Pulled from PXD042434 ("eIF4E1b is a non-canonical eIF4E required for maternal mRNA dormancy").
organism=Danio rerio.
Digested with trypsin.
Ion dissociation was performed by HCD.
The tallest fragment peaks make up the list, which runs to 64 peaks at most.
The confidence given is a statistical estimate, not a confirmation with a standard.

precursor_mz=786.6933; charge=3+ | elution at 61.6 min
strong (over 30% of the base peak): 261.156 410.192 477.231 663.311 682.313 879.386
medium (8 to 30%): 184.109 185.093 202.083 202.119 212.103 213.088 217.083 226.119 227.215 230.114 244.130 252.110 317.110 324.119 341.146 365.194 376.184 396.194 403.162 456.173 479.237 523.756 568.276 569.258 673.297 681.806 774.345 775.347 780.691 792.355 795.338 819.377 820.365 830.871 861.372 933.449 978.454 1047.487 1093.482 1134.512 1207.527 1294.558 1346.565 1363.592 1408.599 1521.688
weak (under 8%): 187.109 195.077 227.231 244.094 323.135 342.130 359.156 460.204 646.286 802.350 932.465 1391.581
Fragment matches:
* 261.156 = y2
* 376.184 = y3
* 477.231 = y4
* 663.311 = y5
* 792.355 = y6
* 879.386 = y7
* 978.454 = y8
* 1093.482 = y9
* 1207.527 = y10
* 1294.558 = y11
* 1408.599 = y12
* 1521.688 = y13
* 230.114 = b2
* 359.156 = b3
* 244.130 = y2-17
* 460.204 = y4-17
* 646.286 = y5-17
* 774.345 = y6-18
* 861.372 = y7-18
* 1391.581 = y12-17
* 212.103 = b2-18
* 213.088 = b2-17
* 341.146 = b3-18
* 342.130 = b3-17
* 456.173 = b4-17
* 568.276 = b5-18
* 569.258 = b5-17
* 682.313 = b6-18
* 819.377 = b7-18
* 820.365 = b7-17
* 410.192 = b7-18^2
* 932.465 = b8-18
* 933.449 = b8-17
* 1047.487 = b9-17
* 523.756 = b9-18^2
* 1134.512 = b10-17
* 1363.592 = b12-17
* 681.806 = b12-18^2
* 775.347 = b14-17^2
* 202.119 = a2
* 780.691 = prec-18^3
* 187.109 = int(VS)
* 202.083 = int(NS)
* 217.083 = int(SE)
* 244.094 = int(EN)
* 252.110 = int(NH)
* 317.110 = int(SND)
* 365.194 = int(LNH)
* 403.162 = int(SEW)
* 479.237 = int(NLNH)
First choice: QTENLNHINSNDVSEWTDNK 99%
PTMs: none; Chemical formula: C97H148N30O39; Mass error: +2.6 ppm; Intensity explained: 86%; Cleavages seen: 14 of 19; Protein: Unconventional myosin-Vb (myo5b, A0A8M9P3E4); Location: 1271-1290; Measured neutral mass: 2357.058 Da; Residues whose order the peaks leave open: Q1-T2, N4-H7, N19-K20